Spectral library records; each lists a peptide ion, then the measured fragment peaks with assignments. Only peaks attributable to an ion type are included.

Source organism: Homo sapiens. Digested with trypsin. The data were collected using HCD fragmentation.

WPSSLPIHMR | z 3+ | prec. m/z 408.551
104.053 3 imm. M
110.072 10 imm. H
159.092 78 imm. W
175.119 15 y1
222.113 8 y3²⁺
254.114 16 internal PSS-H2O
270.145 4 y4-NH3²⁺
272.125 13 internal PSS
306.160 9 y2
327.182 26 y5²⁺
346.523 10 y9³⁺
385.208 5 internal PSSL
402.875 6 p-NH3³⁺
418.234 4 y7-H2O²⁺
443.219 27 y3
470.755 7 y8²⁺
519.282 20 y9²⁺
556.300 9 y4
653.356 100 y5
766.439 6 y6
853.473 17 y7
940.505 25 y8
ID confidence: 0.99